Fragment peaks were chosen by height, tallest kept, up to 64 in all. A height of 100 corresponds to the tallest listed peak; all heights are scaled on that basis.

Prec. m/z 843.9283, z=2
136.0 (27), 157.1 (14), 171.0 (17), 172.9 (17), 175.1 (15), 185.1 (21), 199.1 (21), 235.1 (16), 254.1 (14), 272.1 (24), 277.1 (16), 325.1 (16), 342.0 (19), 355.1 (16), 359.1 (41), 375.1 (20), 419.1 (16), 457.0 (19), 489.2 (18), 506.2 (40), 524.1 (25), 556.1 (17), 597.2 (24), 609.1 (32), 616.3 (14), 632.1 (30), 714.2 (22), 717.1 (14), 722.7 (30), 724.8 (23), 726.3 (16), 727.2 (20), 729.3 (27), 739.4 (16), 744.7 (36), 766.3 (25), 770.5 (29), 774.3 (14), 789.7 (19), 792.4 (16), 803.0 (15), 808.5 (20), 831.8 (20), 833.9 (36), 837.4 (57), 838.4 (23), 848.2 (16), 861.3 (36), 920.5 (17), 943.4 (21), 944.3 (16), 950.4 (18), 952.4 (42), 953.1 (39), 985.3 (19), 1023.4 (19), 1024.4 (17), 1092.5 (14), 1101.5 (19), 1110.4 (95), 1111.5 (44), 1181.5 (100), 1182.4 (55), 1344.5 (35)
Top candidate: LASAYASADAFIFPSR - 99%
Mods: none
Elemental formula: C78H115N19O23
Cleavages seen: 11 of 15
Protein match: Glycosyl transferase, group 1 (Tery_0399, Q119F9)
Residues: 261-276
Observed mass: 1685.842 Da
Identified fragments:
175.1 → y1
359.1 → y3
766.3 → y6
837.4 → y7
952.4 → y8
1023.4 → y9
1110.4 → y10
1181.5 → y11
1344.5 → y12
185.1 → b2
272.1 → b3
342.0 → y3-NH3
254.1 → b3-H2O
325.1 → b4-H2O
157.1 → a2
506.2 → y4 or b5
136.0 → Imm-Y
838.4 → y7 M+1
1111.5 → y10 M+1
1182.4 → y11 M+1

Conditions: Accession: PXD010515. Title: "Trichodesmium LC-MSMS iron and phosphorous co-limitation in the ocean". Origin (species): Trichodesmium erythraeum IMS101. Sample details: strain: IMS101. enzyme=trypsin. Acquired on Orbitrap Fusion. Fragment m/z values are accurate only to about 0.5.